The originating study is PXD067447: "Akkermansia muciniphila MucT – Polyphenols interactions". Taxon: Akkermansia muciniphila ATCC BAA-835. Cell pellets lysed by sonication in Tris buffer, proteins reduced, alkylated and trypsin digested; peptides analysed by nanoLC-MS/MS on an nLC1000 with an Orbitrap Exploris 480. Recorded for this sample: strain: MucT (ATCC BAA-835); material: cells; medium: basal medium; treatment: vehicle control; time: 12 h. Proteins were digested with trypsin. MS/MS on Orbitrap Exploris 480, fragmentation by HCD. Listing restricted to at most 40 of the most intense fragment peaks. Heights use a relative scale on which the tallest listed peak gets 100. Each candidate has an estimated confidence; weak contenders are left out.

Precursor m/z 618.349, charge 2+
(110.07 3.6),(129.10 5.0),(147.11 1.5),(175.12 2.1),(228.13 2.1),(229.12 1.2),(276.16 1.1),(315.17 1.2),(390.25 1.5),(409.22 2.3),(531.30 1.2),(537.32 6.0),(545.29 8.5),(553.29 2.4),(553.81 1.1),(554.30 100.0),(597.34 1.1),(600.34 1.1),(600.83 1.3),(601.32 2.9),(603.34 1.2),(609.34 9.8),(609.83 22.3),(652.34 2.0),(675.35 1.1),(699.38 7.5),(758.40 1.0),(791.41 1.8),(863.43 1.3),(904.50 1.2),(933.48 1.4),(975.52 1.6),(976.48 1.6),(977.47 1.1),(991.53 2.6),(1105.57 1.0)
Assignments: {"147.11": "y1", "537.32": "y4", "652.34": "y5", "228.13": "b2", "315.17": "b3", "699.38": "b6", "933.48": "b8", "545.29": "b9²⁺", "129.10": "y1-H2O", "791.41": "y6-NH3", "904.50": "y7-NH3", "991.53": "y8-NH3", "1105.57": "y9-NH3", "553.29": "y9-NH3²⁺", "609.34": "parent-H2O²⁺", "609.83": "parent-NH3²⁺"}
Best match: LNSIRDSFRK [confident, 99%]
Calculated mass: 1234.6782 Da
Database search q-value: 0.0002
Protein: Aconitate hydratase (Amuc_0904, B2UQK1)
Protein positions: 381-390